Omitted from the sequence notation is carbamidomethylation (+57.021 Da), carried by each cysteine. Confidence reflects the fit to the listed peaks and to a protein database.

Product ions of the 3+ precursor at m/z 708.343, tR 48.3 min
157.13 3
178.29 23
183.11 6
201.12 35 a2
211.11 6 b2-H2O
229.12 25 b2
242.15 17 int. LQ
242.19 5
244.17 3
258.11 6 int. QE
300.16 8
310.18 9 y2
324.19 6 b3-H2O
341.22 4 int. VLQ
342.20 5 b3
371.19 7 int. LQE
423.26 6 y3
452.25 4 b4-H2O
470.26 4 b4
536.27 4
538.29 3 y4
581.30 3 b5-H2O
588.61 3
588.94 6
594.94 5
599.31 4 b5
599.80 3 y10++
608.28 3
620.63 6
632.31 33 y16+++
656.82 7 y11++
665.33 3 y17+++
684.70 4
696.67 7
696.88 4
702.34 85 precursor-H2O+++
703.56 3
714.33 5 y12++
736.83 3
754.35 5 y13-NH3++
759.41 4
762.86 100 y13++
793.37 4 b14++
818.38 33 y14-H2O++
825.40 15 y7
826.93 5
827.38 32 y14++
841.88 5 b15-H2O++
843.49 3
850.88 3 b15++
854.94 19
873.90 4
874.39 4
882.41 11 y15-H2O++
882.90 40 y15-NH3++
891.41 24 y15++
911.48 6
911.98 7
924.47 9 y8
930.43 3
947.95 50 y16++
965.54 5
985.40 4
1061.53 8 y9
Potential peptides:
- EVLQEPDNHHVSAEDLYK [99%]
Modifications: none
Elemental formula: C92H139N25O33
Matched intensity: 79%
Cleavages seen: 14 of 17
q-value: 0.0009
Source protein: Ferric uptake regulation protein (fur, P0A9B1)
Taxon: Escherichia coli
Precursor neutral mass: 2122.007 Da
Peptide ends: one end was not made by the enzyme
Order not shown by the fragments: S12-E14, Y17-K18

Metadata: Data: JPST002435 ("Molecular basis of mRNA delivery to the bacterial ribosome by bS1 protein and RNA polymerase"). The sample was obtained from Escherichia coli. The sample: fraction: peptide SEC fraction 8. Protein cleavage by trypsin. MS2 spectra: HCD, acquired on Orbitrap Fusion Lumos.